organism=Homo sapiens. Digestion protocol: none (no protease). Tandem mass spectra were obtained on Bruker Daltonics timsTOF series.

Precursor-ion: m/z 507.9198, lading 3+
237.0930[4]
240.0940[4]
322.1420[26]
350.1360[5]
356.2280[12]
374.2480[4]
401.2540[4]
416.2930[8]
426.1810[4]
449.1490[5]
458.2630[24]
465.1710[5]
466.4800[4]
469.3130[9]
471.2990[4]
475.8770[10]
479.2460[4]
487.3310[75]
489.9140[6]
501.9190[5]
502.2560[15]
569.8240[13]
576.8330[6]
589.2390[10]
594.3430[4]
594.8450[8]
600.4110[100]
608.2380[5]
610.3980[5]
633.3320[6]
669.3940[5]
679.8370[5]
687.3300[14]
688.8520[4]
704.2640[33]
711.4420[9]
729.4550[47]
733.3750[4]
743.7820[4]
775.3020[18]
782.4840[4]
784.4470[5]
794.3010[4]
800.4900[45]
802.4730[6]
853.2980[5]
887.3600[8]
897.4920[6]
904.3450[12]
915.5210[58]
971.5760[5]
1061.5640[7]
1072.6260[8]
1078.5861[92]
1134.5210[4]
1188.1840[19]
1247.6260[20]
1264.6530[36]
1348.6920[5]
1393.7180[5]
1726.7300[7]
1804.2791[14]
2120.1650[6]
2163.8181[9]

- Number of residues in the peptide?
  Residue count: 12.

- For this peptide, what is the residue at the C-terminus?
  L/I, leucine or isoleucine.

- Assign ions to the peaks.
  416.2930 (y3 +RKL), 487.3310 (y4 +A), 600.4110 (y5 +I), 729.4550 (y6 +E), 800.4900 (y7 +A), 915.5210 (y8 +D), 458.2630 (y8++), 1078.5861 (y9 +Y), 1264.6530 (y10 +W), 1393.7180 (y11 +E), 469.3130 (y4-H2O), 711.4420 (y6-H2O), 356.2280 (y6-H2O++), 782.4840 (y7-H2O), 897.4920 (y8-H2O), 1061.5640 (y9-NH3), 1247.6260 (y10-NH3), 688.8520 (y11-NH3++), 240.0940 (b2-H2O), 426.1810 (b3-H2O), 589.2390 (b4-H2O), 704.2640 (b5-H2O), 775.3020 (b6-H2O), 904.3450 (b7-H2O), 687.3300 (b11-NH3++), 501.9190 (p-H2O+++), 502.2560 (p-NH3+++), 350.1360 (internal-YDA), 465.1710 (internal-WYD)

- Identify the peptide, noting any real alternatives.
  QEWYDAEIARKL - almost certain, 99%

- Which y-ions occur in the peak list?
  y3, y4, y5, y6, y7, y8, y9, y10 and y11.

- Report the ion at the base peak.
  For m/z 600.4110, the assignment is y5: the last 5 residues (IARKL), charge 1+.